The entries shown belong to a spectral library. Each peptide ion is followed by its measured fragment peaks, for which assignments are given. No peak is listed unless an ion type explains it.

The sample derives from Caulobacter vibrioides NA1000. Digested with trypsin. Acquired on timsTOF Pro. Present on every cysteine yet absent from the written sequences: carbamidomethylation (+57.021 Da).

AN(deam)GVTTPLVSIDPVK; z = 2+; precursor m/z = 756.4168
272.123 / 9 N(deam)GV internal
310.210 / 5 PLV internal
458.259 / 4 y4
484.296 / 3 y9++
527.247 / 4 b6-H2O
545.262 / 8 b6
554.324 / 3 y5-NH3
624.301 / 4 b7-H2O
625.863 / 3 y12-H2O++
658.374 / 6 y6
747.410 / 12 precursor-H2O++
870.529 / 3 y8
967.585 / 42 y9
1068.640 / 6 y10
1169.589 / 3 b12
1169.676 / 18 y11
1511.832 / 100 precursor
Probability: 95%

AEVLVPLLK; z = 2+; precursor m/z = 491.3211
260.193 / 19 y2
342.201 / 11 EVL internal
373.281 / 14 y3
413.242 / 10 b4
423.299 / 19 LVPL internal
452.327 / 7 y4-H2O
470.331 / 56 y4
569.404 / 100 y5
682.484 / 94 y6
781.554 / 77 y7
910.600 / 15 y8
Probability: 99%